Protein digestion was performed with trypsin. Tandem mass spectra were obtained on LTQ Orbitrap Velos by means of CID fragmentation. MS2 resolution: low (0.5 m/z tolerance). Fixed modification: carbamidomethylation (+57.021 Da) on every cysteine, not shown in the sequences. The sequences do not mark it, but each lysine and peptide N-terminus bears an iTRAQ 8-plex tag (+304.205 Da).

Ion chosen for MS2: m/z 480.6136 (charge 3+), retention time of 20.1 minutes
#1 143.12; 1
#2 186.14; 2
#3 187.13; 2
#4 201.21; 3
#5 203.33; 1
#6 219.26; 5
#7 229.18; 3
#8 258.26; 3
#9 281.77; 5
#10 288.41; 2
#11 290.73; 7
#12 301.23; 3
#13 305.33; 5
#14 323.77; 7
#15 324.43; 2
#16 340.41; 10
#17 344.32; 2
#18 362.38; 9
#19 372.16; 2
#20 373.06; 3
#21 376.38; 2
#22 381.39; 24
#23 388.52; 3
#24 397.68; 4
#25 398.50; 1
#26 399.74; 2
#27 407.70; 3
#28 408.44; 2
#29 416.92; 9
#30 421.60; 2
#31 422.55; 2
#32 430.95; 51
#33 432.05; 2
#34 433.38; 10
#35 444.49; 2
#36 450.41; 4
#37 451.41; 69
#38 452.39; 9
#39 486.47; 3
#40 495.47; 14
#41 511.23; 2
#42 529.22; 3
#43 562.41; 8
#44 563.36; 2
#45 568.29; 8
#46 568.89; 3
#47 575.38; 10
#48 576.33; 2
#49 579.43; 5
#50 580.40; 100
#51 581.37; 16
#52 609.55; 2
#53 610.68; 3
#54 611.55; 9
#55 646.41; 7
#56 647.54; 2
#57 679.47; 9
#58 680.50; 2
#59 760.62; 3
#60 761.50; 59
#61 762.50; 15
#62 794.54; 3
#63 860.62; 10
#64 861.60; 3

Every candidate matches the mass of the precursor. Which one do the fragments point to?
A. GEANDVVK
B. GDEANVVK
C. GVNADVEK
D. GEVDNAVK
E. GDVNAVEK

Answer: C
Compare the matched b and y ions: 3 for A, 2 for B, 13 for C, 2 for D and 9 for E.

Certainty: high, 99%
Assigned peaks: 451.41 (y1), 580.40 (y2), 290.73 (y2++), 679.47 (y3), 340.41 (y3++), 794.54 (y4), 362.38 (b1), 575.38 (b3), 646.41 (b4), 323.77 (b4++), 761.50 (b5), 381.39 (b5++), 860.62 (b6), 430.95 (b6++), 495.47 (b7++), 562.41 (y2-H2O), 452.39 (y1 M+1), 563.36 (y2-H2O M+1), 576.33 (b3 M+1), 581.37 (y2 M+1), 647.54 (b4 M+1), 680.50 (y3 M+1), 762.50 (b5 M+1), 861.60 (b6 M+1)